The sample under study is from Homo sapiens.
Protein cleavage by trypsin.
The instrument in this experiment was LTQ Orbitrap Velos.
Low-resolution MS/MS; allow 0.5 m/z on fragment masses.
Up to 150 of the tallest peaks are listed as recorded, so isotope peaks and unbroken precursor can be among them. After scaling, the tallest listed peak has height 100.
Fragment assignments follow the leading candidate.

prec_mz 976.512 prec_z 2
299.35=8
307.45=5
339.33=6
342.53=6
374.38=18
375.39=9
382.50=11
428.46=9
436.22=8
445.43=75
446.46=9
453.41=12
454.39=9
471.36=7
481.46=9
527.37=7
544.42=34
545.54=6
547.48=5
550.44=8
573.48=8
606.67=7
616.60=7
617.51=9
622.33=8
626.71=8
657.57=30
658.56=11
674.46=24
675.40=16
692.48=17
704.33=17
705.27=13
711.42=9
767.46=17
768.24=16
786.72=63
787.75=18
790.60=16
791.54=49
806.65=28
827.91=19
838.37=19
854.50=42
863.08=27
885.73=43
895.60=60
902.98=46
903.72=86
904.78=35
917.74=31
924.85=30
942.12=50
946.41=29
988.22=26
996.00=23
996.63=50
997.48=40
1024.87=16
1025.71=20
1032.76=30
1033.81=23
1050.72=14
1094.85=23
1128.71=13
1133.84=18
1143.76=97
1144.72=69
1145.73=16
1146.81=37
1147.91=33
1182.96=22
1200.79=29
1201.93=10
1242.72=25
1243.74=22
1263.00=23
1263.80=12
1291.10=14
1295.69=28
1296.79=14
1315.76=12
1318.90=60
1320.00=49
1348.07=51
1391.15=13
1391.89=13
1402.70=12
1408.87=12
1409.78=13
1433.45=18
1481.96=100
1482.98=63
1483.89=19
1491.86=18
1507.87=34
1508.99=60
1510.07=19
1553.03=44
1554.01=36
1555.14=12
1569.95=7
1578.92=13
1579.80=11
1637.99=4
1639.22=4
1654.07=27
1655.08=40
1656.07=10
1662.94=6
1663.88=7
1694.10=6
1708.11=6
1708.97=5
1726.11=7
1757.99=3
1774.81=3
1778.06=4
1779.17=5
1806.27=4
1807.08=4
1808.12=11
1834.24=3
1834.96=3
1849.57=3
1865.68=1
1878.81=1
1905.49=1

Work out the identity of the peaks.
374.38 y3 +NLK
445.43 y4 +A
544.42 y5 +V
657.57 y6 +L
786.72 y7 +E
885.73 y8 +V
1032.76 y9 +F
1146.81 y10 +N
1318.90 y11 +D(+57.02)
1481.96 y12 +Y
1553.03 y13 +A
1654.07 y14 +T
863.08 y15²⁺ +A
299.35 b3 +NLA
471.36 b5 +TA
806.65 b7 +YD(+57.02)
1295.69 b11
1408.87 b12 +L
1507.87 b13 +V
1578.92 b14 +A
1806.27 b16 +NL
428.46 y4-NH3
1708.11 y15-NH3
453.41 b5-H2O
616.60 b6-H2O
617.51 b6-NH3
1050.72 b9-NH3
1391.89 b12-NH3
1778.06 a16
446.46 y4+i
545.54 y5+i
658.56 y6+i
787.75 y7+i
1033.81 y9+i
1147.91 y10+i
1296.79 b11+i
1320.00 y11+i
1409.78 b12+i
1482.98 y12+i
1554.01 y13+i
1579.80 b14+i
1708.97 y15-NH3+i
1807.08 b16+i

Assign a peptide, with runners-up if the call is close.
NLATAYD(+57.02)NFVELVANLK - 90%

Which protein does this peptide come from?
Programmed cell death 6-interacting protein (PDCD6IP, Q8WUM4), residues 655 to 671.

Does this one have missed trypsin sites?
Count: 0.

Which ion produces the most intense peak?
m/z: 1481.96 | Ion: y12 | Description: the last 12 residues (YDNFVELVANLK), charge 1+